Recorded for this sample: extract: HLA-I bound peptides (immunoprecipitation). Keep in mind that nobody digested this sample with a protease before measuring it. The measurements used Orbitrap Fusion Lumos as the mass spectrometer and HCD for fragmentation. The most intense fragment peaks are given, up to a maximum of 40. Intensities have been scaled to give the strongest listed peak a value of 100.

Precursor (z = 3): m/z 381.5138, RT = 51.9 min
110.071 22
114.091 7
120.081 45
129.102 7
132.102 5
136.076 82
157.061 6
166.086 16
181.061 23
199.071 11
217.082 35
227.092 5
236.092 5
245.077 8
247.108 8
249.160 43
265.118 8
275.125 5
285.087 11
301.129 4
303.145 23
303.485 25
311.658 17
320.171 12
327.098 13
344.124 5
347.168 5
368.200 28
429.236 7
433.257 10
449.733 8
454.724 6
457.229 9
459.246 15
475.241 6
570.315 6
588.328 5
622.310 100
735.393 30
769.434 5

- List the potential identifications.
  DEYIYRHF
Chance of being right: 99%

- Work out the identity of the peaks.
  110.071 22 imm H
114.091 7 unknown
120.081 45 imm F
129.102 7 unknown
132.102 5 unknown
136.076 82 imm Y
157.061 6 unknown
166.086 16 y_1
181.061 23 unknown
199.071 11 unknown
217.082 35 a_2
227.092 5 unknown
236.092 5 unknown
245.077 8 b_2
247.108 8 unknown
249.160 43 unknown
265.118 8 unknown
275.125 5 unknown
285.087 11 unknown
301.129 4 unknown
303.145 23 y_2
303.485 25 unknown
311.658 17 y_4²⁺
320.171 12 int YR
327.098 13 unknown
344.124 5 unknown
347.168 5 unknown
368.200 28 y_5²⁺
429.236 7 unknown
433.257 10 int IYR
449.733 8 y_6²⁺
454.724 6 unknown
457.229 9 int YRH
459.246 15 y_3
475.241 6 unknown
570.315 6 int IYRH
588.328 5 unknown
622.310 100 y_4
735.393 30 y_5
769.434 5 unknown

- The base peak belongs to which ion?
  It is y_4 at m/z 622.310: the last 4 residues (YRHF), charge 1+.

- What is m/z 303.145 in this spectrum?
  Peak at m/z 303.145, assigned y_2: the last 2 residues (HF), charge 1+.